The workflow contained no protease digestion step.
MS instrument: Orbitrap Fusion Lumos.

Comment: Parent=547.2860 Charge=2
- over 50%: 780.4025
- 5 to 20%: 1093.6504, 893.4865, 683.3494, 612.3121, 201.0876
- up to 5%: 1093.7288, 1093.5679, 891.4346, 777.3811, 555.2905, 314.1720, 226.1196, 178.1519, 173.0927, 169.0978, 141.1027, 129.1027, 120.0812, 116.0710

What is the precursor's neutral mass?
1092.557 Da, from (m/z − 1.00728) × 2.

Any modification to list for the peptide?
No, there is none to report.

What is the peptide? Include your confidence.
AEIPAGPGREP, very strong, 99%

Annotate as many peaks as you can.
  116.07 y1 +P
  555.29 y5
  612.31 y6 +G
  683.35 y7 +A
  780.40 y8 +P
  893.49 y9 +I
  201.09 b2 +AE
  314.17 b3 +I
  173.09 a2
  1093.57 parent
  141.10 int. PA-CO
  169.10 int. PA
  226.12 int. PAG

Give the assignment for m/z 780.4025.
That peak, m/z 780.4025, is y8: the last 8 residues (PAGPGREP), charge 1+.

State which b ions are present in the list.
b2 and b3.